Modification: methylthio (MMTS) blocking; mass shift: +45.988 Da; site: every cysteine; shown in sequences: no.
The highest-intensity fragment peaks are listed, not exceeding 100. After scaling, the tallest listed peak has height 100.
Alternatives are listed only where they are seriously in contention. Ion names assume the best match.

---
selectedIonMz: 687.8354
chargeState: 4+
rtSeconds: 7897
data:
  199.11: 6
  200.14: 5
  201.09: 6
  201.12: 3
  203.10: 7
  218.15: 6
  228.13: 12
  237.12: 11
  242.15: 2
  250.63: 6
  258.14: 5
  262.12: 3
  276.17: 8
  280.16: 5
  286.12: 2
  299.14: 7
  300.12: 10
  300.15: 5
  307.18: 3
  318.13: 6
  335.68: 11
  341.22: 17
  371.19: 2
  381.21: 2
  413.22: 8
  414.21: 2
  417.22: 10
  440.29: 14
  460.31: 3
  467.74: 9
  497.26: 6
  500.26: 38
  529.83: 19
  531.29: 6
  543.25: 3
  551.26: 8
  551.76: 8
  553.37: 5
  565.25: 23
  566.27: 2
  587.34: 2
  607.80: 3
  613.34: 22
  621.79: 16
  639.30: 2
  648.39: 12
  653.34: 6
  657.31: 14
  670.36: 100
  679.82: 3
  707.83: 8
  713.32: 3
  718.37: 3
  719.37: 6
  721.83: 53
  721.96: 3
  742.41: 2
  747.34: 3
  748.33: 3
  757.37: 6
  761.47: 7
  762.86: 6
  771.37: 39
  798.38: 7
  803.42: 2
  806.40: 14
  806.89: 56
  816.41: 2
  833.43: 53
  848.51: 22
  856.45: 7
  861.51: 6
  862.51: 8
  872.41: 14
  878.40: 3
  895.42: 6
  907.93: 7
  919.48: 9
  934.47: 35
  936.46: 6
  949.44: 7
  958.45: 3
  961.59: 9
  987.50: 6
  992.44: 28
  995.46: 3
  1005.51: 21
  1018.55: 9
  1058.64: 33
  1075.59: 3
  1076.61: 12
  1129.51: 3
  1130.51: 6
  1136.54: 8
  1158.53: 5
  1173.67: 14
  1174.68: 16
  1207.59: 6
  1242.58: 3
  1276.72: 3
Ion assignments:
276.17,y2 +TR
413.22,y3 +H
500.26,y4 +S
250.63,y4(2+)
613.34,y5 +L
307.18,y5(2+)
670.36,y6 +G
335.68,y6(2+)
833.43,y7 +Y
417.22,y7(2+)
934.47,y8 +T
467.74,y8(2+)
1005.51,y9 +A
1136.54,y10 +M
1207.59,y11 +A
878.40,b8
992.44,b9 +N
1129.51,b10 +H
565.25,b10(2+)
1242.58,b11 +L
621.79,b11(2+)
657.31,b12(2+) +A
721.83,b13(2+) +E
771.37,b14(2+) +V
806.89,b15(2+) +A
872.41,b16(2+) +M
907.93,b17(2+) +A
958.45,b18(2+) +T
639.30,b18(3+)
653.34,y6-NH3
816.41,y7-NH3
987.50,y9-H2O
713.32,b13-NH3(2+)
762.86,b14-NH3(2+)
798.38,b15-NH3(2+)
949.44,b18-H2O(2+)
201.09,int AE
201.12,int LS
258.14,int GLS
300.15,int AEV
371.19,int AEVA
Candidate sequences:
#1 GVDRESYANHLAEVAMATYGLSHTR, 99%
Calculated mass: 2747.3086 Da
Error: +1.4 ppm
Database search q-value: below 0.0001
Neutral mass: 2747.312 Da
Residues the ladder does not order: G1-A8, T24-R25

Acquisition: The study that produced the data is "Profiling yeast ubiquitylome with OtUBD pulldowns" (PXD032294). Material from Saccharomyces cerevisiae was analysed. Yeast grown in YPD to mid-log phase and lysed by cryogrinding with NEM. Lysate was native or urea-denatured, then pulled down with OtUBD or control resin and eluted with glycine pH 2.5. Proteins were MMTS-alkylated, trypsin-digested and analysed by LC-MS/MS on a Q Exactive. Sample details: material: whole cell lysate, affinity pulldown eluate; medium: YPD; time: mid-exponential phase. Peptides were produced with trypsin as the protease. Recorded on Q Exactive.